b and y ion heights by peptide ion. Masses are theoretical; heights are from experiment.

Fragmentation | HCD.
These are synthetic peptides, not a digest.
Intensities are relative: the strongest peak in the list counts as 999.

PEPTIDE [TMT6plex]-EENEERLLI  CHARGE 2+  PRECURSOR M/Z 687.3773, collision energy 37
132.1019	71 [y1]
245.1860	214 [y2]
359.2128	428 [b1]
488.2554	333 [b2]
508.7459	999 [b6^2]
514.3712	357 [y4]
565.2880	214 [b7^2]
602.2983	380 [b3]
621.8300	262 [b8^2]
643.4138	571 [y5]
731.3409	809 [b4]
772.4564	71 [y6]
860.3835	333 [b5]
886.4993	190 [y7]
1015.5419	190 [y8]

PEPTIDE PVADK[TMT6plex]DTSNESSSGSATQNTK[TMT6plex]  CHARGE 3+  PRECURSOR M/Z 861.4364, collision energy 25
197.1284	91 [b2]
268.1656	73 [b3]
360.2161	91 [y4^2]
376.2757	309 [y1]
383.1925	91 [b4]
410.7399	182 [y5^2]
428.2423	91 [b6^2]
477.3234	454 [y2]
518.2852	73 [y8^2]
561.8013	200 [y9^2]
579.3036	127 [b9^2]
591.3663	672 [y3]
605.3173	182 [y10^2]
643.8250	381 [b10^2]
648.8333	109 [y11^2]
687.3409	272 [b11^2]
719.4249	654 [y4]
774.3730	218 [b13^2]
802.8837	109 [b14^2]
820.4726	999 [y5]
846.3997	291 [b15^2]
864.4159	127 [y15^2]
881.9183	527 [b16^2]
891.5097	418 [y6]
932.4421	436 [b17^2]
996.4714	327 [b18^2]
1035.5632	599 [y8]
1100.5583	109 [y17^2]
1104.0167	109 [b20^2]
1122.5952	309 [y9]
1158.0718	109 [y18^2]
1193.5903	218 [y19^2]
1209.6273	327 [y10]
1296.6593	236 [y11]

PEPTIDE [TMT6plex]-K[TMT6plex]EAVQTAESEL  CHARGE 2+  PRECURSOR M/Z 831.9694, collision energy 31
477.2191	30 [y4]
507.8210	270 [b5^2]
558.3448	350 [b6^2]
587.4281	20 [b1]
593.8635	430 [b7^2]
658.3847	999 [b8^2]
701.9008	649 [b9^2]
716.4707	50 [b2]
766.4221	609 [b10^2]
787.5078	60 [b3]
886.5762	130 [b4]
1014.6348	80 [b5]
1115.6825	70 [b6]
1186.7196	70 [b7]
1315.7622	70 [b8]

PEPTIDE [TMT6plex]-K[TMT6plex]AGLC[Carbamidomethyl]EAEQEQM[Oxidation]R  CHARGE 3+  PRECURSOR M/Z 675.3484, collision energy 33
175.1190	410 [y1]
294.2177	220 [b1^2]
322.1544	50 [y2]
329.7362	220 [b2^2]
358.2470	380 [b3^2]
414.7890	669 [b4^2]
450.2129	200 [y3]
494.8043	490 [b5^2]
559.3256	999 [b6^2]
579.2555	70 [y4]
587.4281	70 [b1]
594.8442	639 [b7^2]
598.7372	20 [y9^2]
658.4652	20 [b2]
659.3655	669 [b8^2]
707.3141	110 [y5]
723.3948	290 [b9^2]
787.9161	340 [b10^2]
828.5707	40 [b4]
836.3567	60 [y6]
851.9454	170 [b11^2]
907.3938	70 [y7]
925.4631	50 [b12^2]
1036.4364	30 [y8]
1188.6812	10 [b7]
1196.4670	30 [y9]
1317.7236	20 [b8]

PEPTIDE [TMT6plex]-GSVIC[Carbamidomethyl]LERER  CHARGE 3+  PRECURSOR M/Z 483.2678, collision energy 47
175.1190	519 [y1]
230.6350	90 [y3^2]
287.1917	140 [b1]
304.1616	160 [y2]
351.6983	20 [y5^2]
374.2237	999 [b2]
431.7136	20 [y6^2]
460.2627	30 [y3]
473.2921	779 [b3]
488.2556	40 [y7^2]
537.7899	20 [y8^2]
572.8209	10 [b8^2]
581.3058	20 [y9^2]
586.3762	210 [b4]
589.3052	30 [y4]
702.3893	20 [y5]
746.4068	50 [b5]
862.4200	20 [y6]

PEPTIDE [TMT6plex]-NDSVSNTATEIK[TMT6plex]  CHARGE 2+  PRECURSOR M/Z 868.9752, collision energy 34
344.2131	270 [b1]
376.2757	909 [y1]
459.2401	999 [b2]
489.3598	569 [y2]
546.2721	420 [b3]
618.4024	190 [y3]
645.3405	400 [b4]
719.4501	270 [y4]
732.3726	210 [b5]
790.4872	240 [y5]
846.4155	240 [b6]
891.5349	190 [y6]
947.4631	150 [b7]
1005.5778	130 [y7]
1018.5002	140 [b8]
1092.6099	330 [y8]
1119.5480	80 [b9]
1191.6782	60 [y9]
1248.5906	190 [b10]
1278.7102	190 [y10]
1361.6746	80 [b11]
1393.7372	40 [y11]

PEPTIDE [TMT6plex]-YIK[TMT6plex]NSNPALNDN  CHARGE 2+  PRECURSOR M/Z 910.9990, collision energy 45
133.0608	60 [y1]
248.0877	70 [y2]
362.1306	30 [y3]
393.2336	679 [b1]
506.3176	240 [b2]
589.8503	999 [b6^2]
638.3767	160 [b7^2]
673.8953	40 [b8^2]
787.4587	20 [b10^2]
863.5755	50 [b3]
977.6184	70 [b4]
1064.6505	20 [b5]
1178.6934	80 [b6]

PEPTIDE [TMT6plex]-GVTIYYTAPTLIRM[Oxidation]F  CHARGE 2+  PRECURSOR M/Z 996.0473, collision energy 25
386.2601	30 [b2]
487.3078	10 [b3]
600.3918	30 [b4]
763.4551	20 [b5]
839.9901	20 [b13^2]
893.4913	20 [y7]
913.5078	20 [b14^2]
926.5185	10 [b6]
964.5284	999 [y8]
1027.5662	10 [b7]
1098.6033	20 [b8]
1228.6394	10 [y10]
1391.7028	10 [y11]

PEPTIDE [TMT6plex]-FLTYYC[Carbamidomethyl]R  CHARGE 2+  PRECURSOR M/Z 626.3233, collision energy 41
175.1190	999 [y1]
335.1496	200 [y2]
377.2386	849 [b1]
490.3227	539 [b2]
498.2129	120 [y3]
591.3704	779 [b3]
661.2762	90 [y4]
754.4337	240 [b4]
762.3239	110 [y5]
875.4080	130 [y6]
917.4970	40 [b5]